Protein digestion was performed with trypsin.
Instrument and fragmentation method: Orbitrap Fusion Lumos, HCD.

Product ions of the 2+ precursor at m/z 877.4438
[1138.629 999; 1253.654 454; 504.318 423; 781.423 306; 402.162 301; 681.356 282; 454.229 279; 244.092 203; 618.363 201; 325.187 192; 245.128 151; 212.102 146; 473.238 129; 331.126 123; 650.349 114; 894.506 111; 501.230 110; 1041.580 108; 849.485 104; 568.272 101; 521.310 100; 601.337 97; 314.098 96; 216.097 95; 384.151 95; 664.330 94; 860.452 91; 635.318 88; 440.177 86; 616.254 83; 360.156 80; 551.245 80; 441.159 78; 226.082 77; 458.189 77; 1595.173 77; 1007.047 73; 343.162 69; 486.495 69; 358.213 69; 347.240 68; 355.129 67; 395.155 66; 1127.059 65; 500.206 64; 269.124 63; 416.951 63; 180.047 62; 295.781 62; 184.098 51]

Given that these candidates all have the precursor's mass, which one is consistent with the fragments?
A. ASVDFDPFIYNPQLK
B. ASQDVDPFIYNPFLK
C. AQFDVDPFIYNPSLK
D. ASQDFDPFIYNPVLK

B fits best. A count of matched b and y ions gives 0 for A, 10 for B, 0 for C and 1 for D.

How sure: high
Labelled peaks: {"y9": 1138.629, "y10": 1253.654, "y4": 504.318, "y6": 781.423, "b4": 402.162, "int. QD": 244.092, "y5": 618.363, "int. PF": 245.128, "int. NP": 212.102, "a5": 473.238, "int. SQD": 331.126, "y7": 894.506, "b5": 501.230, "y8": 1041.580, "y5-NH3": 601.337, "int. SQ": 216.097, "b4-H2O": 384.151, "int. PFIYN": 635.318, "b6": 616.254, "int. DPF": 360.156, "int. QDVD": 458.189, "int. QDV": 343.162, "int. PFI": 358.213, "b3-H2O": 269.124}